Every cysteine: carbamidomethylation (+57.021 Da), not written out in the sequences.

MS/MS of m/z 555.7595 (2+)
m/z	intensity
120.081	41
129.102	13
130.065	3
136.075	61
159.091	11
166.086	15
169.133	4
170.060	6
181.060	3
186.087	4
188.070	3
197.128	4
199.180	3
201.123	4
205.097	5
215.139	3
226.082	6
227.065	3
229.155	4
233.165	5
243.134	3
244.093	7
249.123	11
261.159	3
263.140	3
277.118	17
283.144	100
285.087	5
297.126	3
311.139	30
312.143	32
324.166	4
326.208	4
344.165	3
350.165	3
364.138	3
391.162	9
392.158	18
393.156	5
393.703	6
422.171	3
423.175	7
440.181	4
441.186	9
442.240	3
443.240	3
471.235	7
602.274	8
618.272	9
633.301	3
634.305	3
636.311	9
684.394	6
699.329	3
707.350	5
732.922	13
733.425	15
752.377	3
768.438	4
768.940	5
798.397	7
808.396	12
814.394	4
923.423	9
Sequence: VSHFMPVM[Oxidation]F
Reliability: more likely than not
Alternative assignments: VSHFM[Oxidation]PVMF (less likely)
Protein match: Elongation factor Tu, mitochondrial (TUFM, P49411)
Residues: 374-382
Peaks accounted for, assuming the first:
- 166.086: y1
- 324.166: b3
- 471.235: b4
- 602.274: b5
- 699.329: b6
- 350.165: b6^2
- 798.397: b7
- 249.123: y2-64
- 443.240: a4
- 120.081: immonium F

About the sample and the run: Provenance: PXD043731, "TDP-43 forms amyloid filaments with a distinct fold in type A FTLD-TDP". Species sampled: Homo sapiens. The digesting enzyme was chymotrypsin. Acquisition details: instrument Orbitrap Eclipse, fragmentation HCD.